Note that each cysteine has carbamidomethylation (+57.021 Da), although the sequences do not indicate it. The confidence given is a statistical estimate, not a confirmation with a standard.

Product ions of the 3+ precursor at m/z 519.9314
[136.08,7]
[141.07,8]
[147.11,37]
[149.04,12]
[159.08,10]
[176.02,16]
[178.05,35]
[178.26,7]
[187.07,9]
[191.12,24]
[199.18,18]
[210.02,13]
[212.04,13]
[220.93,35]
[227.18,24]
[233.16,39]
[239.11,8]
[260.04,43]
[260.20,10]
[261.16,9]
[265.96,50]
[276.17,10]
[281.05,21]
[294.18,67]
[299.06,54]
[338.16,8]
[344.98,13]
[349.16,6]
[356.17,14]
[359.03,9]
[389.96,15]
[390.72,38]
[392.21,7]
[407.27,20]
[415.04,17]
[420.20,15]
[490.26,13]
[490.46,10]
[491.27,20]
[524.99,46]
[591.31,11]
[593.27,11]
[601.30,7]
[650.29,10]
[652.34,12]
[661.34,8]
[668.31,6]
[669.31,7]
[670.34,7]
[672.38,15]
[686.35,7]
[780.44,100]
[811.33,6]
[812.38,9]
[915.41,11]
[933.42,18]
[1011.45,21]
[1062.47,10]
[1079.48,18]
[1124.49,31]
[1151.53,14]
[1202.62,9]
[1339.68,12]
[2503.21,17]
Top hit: AFHTTEAQHQFLK (prob. 0.99)
PTMs: none
Calculated mass: 1556.7736 Da
Share of listed intensity explained: 16%
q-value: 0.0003
Taxon: Mus musculus
Residues the ladder does not order: A1-F2, T4-Q8, H9-Q10
Assigned peaks:
147.11 y1
191.12 a2
407.27 y3
672.38 y5
1151.53 b10
356.17 b3
1339.68 y11
260.20 y2
1202.62 y10
338.16 b3-H2O
661.34 y11-H2O²⁺
392.21 y6-NH3²⁺
669.31 b6-H2O
670.34 y11²⁺

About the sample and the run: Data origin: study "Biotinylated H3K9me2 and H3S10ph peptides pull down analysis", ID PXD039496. Sample from Mus musculus. Sample details: strain: EGFP-SSC cell line; material: spermatogonial stem cell lysate; treatment: H3K9me2 peptide bait; time: 48 h differentiation co-culture; extract: biotin-streptavidin peptide pull-down, on-bead digest. The proteins were cleaved with trypsin. These spectra were measured on Orbitrap Fusion Lumos. Fragment peaks have been charge-reduced to 1+ wherever their charge could be determined.